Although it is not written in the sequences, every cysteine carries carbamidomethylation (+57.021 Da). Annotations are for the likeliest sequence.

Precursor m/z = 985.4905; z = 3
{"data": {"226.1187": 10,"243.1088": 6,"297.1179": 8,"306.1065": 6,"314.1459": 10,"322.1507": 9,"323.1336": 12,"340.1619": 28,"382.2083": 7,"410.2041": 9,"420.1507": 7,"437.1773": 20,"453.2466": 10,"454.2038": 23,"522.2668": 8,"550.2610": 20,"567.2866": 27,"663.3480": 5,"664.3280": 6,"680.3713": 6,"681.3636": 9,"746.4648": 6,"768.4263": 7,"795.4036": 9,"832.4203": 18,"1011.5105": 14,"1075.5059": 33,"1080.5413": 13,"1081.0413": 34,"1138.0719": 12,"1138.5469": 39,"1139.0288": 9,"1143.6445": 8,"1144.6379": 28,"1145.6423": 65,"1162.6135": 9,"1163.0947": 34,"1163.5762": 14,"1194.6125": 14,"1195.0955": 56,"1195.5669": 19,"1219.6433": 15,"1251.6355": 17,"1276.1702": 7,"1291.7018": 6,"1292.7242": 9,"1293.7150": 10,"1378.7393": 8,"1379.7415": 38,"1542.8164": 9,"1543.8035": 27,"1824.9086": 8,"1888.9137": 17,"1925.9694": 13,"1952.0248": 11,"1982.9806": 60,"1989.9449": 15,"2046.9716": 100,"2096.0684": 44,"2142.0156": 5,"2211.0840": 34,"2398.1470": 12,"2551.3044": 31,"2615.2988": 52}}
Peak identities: 832.4203 y6+ | 1075.5059 y9+ | 1888.9137 y17+ | 1989.9449 y18+ | 2046.9716 y19+ | 1080.5413 y20++ | 2615.2988 y24+ | 340.1619 b3+ | 454.2038 b4+ | 567.2866 b5+ | 680.3713 b6+ | 795.4036 b7+ | 768.4263 y6-CH4SO+ | 1011.5105 y9-CH4SO+ | 1824.9086 y17-CH4SO+ | 1925.9694 y18-CH4SO+ | 1982.9806 y19-CH4SO+ | 2096.0684 y20-CH4SO+ | 2142.0156 y20-H2O+ | 2211.0840 y21-CH4SO+ | 2551.3044 y24-CH4SO+ | 322.1507 b3-H2O+ | 323.1336 b3-NH3+ | 437.1773 b4-NH3+ | 550.2610 b5-NH3+ | 663.3480 b6-NH3+ | 453.2466 int(PQNI)
Candidate sequences:
  NPQNILDIGTGTGIWAIDAGDRWPM[Oxidation]AR	good
Modified residues: oxidation on M25 | Monoisotopic mass: 2953.4505 Da | Mass error: -0.3 ppm | Matched intensity: 51% | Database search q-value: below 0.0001 | From protein: Methyltransferase (SMACR_06901, A0A8S8ZZQ8) | Residues: 252-278 | Species: Sordaria macrospora | Precursor neutral mass: 2953.450 Da

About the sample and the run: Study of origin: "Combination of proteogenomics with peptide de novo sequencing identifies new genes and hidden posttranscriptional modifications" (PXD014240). This sample is of Sordaria macrospora origin. The sample: strain: R19027 (wild type); genotype: wild type; genome: PRJNA391581; material: mycelium; time: 7 days; medium: BMM liquid medium; method: trypsin digestion, pH 8. Proteolytic enzyme: trypsin.